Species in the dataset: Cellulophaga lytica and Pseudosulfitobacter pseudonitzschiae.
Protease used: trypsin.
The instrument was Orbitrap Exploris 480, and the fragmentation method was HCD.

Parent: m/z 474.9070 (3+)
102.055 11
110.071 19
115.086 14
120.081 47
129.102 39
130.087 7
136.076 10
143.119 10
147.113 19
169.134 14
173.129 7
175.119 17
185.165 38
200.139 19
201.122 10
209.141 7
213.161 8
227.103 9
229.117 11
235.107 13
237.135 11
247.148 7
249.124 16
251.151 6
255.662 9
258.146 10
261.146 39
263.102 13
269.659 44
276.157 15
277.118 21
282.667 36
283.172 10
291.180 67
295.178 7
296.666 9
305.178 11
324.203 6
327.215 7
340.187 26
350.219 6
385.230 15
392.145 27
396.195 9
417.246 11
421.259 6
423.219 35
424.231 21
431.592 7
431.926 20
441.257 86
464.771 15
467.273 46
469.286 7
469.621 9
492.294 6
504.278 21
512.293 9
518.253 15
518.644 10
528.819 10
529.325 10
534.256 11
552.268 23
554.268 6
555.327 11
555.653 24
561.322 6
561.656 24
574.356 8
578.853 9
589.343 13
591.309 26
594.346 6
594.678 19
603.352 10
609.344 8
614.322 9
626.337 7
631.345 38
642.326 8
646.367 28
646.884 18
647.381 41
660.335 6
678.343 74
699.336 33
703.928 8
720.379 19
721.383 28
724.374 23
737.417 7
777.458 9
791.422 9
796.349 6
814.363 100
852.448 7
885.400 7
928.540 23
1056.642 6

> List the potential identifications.
#1 GLRNPADFEFEK [99%]

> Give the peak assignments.
147.113 [y1] | 276.157 [y2] | 552.268 [y4] | 699.336 [y5] | 814.363 [y6] | 885.400 [y7] | 327.215 [b3] | 441.257 [b4] | 269.659 [b5^2] | 609.344 [b6] | 305.178 [b6^2] | 724.374 [b7] | 129.102 [y1-H2O] | 130.087 [y1-NH3] | 258.146 [y2-H2O] | 534.256 [y4-H2O] | 796.349 [y6-H2O] | 424.231 [b4-NH3] | 261.146 [b5-NH3^2] | 296.666 [b6-NH3^2] | 143.119 [a2] | 392.145 [int DFE] | 102.055 [E immonium] | 120.081 [F immonium]
Likely co-fragmented peptide: IVEFLHVKPGKGPAFVR, charge 4, m/z 474.28; its peaks: 175.119 [y1] | 213.161 [b2] | 421.259 [y3] | 492.294 [y4] | 589.343 [y5] | 646.367 [y6] | 928.540 [y9]